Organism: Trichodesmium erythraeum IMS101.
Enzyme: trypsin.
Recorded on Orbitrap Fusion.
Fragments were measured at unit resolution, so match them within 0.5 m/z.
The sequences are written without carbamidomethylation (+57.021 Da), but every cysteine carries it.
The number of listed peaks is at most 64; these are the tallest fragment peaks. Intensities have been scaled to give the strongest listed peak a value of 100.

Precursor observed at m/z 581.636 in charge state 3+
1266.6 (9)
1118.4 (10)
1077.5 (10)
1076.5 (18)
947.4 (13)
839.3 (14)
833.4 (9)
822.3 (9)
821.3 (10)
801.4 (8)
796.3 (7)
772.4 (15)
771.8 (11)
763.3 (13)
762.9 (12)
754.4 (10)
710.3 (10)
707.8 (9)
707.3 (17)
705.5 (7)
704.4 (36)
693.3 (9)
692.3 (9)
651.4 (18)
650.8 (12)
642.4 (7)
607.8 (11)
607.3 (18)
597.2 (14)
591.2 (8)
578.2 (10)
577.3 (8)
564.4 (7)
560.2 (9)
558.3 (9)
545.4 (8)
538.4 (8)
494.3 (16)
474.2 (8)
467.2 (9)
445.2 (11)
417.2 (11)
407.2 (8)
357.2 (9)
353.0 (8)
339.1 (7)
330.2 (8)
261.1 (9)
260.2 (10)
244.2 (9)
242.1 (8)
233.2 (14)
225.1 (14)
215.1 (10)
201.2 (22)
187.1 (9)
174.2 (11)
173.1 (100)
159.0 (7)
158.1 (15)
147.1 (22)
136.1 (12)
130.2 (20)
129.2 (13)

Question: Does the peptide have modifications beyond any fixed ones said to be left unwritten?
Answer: Nope.

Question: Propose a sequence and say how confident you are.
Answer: SLELSHENEPLSFIK [very strong]

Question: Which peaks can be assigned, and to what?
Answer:
y1: 147.1
a2: 173.1
b2: 201.2
y2-H2O: 242.1
y2: 260.2
b3: 330.2
y3: 407.2
y7²⁺: 417.2
y8²⁺: 474.2
y4: 494.3
y10²⁺: 607.8
y11²⁺: 650.8
y6: 704.4
y6 M+1: 705.5
y12²⁺: 707.3
y13-H2O²⁺: 762.9
y13²⁺: 772.4
b7: 796.3
y7: 833.4
y8: 947.4
y9: 1076.5
y9 M+1: 1077.5
b10-H2O: 1118.4

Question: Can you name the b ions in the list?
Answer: b2, b3 and b7.

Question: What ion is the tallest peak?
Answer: m/z 173.1 is a2: the first 2 residues (SL), charge 1+, minus CO.

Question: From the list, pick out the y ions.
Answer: y1, y2, y3, y4, y6, y7, y8, y9, y10, y11, y12 and y13.